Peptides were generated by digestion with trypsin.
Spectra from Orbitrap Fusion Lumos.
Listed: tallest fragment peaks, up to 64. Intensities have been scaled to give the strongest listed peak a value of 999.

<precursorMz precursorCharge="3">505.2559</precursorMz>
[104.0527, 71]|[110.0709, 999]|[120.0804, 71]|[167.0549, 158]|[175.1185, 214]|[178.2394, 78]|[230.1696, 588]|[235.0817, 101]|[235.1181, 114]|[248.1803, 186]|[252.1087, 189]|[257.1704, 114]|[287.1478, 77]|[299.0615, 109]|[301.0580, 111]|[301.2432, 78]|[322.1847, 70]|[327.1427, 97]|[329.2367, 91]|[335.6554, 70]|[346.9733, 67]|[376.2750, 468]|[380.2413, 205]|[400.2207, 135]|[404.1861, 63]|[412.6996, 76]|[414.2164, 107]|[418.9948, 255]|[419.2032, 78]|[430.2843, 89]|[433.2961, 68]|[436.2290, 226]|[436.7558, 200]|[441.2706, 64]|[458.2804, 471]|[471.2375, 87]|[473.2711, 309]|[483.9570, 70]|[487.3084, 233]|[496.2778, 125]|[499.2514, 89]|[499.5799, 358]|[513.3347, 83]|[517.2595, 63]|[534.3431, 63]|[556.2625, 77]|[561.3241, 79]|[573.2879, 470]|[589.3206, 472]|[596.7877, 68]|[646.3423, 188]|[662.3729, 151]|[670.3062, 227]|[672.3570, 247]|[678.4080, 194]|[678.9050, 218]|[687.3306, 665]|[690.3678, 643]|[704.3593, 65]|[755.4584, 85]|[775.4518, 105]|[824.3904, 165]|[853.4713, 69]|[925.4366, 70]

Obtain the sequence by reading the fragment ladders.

The 3+ precursor at m/z 505.2559 corresponds to a neutral mass of 1512.746 Da.

We read the y series from the C-terminus, starting from water plus a proton (19.018):
y1 175.1185: +156.1007 = R
y2 322.1847: +147.0662 = F
y3 436.2290: +114.0443 = N
y4 573.2879: +137.0589 = H
y5 687.3306: +114.0427 = N
y6 824.3904: +137.0598 = H
y7 925.4366: +101.0462 = T
Subtract the last y ion from the whole peptide (MH+): 588.32 = an open gap

b ladder (N-terminus first), start = proton (1.007):
b1 329.2367: +328.2294 = V with the terminal +229.16
b2 458.2804: +129.0437 = E
b3 589.3206: +131.0402 = M
b4 690.3678: +101.0472 = T

The peptide that matches is [+229.1629]-VEMTHNHNFR, with a calculated mass of 1512.746 Da.

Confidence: confident
Assignments: 104.0527 immonium M, 110.0709 immonium H, 120.0804 immonium F, 175.1185 y1, 230.1696 intact tag, 252.1087 int. HN, 287.1478 y4++, 301.2432 a1, 322.1847 y2, 329.2367 b1, 335.6554 y5-NH3++, 404.1861 y6-NH3++, 412.6996 y6++, 414.2164 b5++, 419.2032 y3-NH3, 430.2843 a2, 436.2290 y3, 458.2804 b2, 471.2375 b6++, 499.2514 parent-H2O+++, 499.5799 parent-NH3+++, 556.2625 y4-NH3, 561.3241 a3, 573.2879 y4, 589.3206 b3, 596.7877 b8++, 662.3729 a4, 670.3062 y5-NH3, 672.3570 b4-H2O, 687.3306 y5, 690.3678 b4, 824.3904 y6, 925.4366 y7